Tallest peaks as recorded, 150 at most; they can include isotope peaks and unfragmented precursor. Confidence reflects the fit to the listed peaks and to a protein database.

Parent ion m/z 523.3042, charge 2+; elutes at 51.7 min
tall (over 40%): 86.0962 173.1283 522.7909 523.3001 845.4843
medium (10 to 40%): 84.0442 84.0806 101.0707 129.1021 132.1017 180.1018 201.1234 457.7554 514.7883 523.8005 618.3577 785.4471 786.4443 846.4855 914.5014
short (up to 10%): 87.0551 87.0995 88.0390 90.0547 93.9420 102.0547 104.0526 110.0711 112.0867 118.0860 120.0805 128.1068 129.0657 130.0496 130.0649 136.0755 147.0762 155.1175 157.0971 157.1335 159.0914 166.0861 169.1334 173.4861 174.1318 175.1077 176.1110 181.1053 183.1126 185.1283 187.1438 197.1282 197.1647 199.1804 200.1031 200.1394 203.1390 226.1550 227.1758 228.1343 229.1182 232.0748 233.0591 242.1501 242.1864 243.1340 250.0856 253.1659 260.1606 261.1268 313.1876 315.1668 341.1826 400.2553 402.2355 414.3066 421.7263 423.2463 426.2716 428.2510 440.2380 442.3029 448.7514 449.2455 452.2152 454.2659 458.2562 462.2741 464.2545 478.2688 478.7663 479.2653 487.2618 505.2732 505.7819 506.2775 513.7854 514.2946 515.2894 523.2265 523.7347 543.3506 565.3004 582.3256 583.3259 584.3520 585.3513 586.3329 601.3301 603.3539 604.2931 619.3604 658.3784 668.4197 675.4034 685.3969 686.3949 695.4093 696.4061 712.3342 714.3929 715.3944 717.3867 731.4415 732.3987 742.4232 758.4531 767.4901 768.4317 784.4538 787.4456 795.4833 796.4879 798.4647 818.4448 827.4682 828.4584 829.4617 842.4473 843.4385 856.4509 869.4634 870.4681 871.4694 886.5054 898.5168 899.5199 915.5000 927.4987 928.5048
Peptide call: SLNIRTTQL (confidence 99%)
PTMs: none; Theoretical neutral mass: 1044.5928 Da; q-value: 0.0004
Ion assignments: 84.04 (immonium Q-NH3), 86.10 (immonium L/I), 87.06 (immonium N), 87.10 (immonium L/I isotope), 101.07 (immonium Q), 112.09 (immonium R-NH3), 132.10 (y_1), 173.13 (a_2), 174.13 (a_2 isotope), 183.11 (b_2-H2O), 200.14 (LN-CO internal), 201.12 (b_2), 228.13 (LN internal), 242.15 (y_2-H2O), 243.13 (y_2-NH3), 260.16 (y_2), 315.17 (b_3), 400.26 (a_4), 423.25 (y_7++), 428.25 (b_4), 448.75 (b_8-H2O++), 449.25 (b_8-NH3++), 457.76 (b_8++), 458.26 (b_8++ isotope), 487.26 (RTTQ internal), 514.29 (precursor-H2O++), 514.79 (precursor-NH3++), 515.29 (precursor-NH3++ isotope), 523.30 (precursor++), 523.80 (precursor++ isotope), 584.35 (b_5), 585.35 (b_5 isotope), 601.33 (y_5-NH3), 618.36 (y_5), 619.36 (y_5 isotope), 685.40 (b_6), 731.44 (y_6), 758.45 (a_7), 768.43 (b_7-H2O), 786.44 (b_7), 787.45 (b_7 isotope), 827.47 (y_7-H2O), 828.46 (y_7-NH3), 829.46 (y_7-NH3 isotope), 845.48 (y_7), 846.49 (y_7 isotope), 886.51 (a_8), 914.50 (b_8), 915.50 (b_8 isotope)

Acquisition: The material is from Homo sapiens. Conditions of this sample: run type: fraction series; strain: SK-N-MC expressing HLA-A*02:01; material: cells; health: Ewing sarcoma; treatment: interferon gamma; dose: 100 IU/mL; time: 24 h; extract: HLA class I peptides (bb7.2 immunoprecipitation); fraction: 8. These are peptides measured without any protease digest. MS/MS on Orbitrap Fusion, fragmentation by HCD.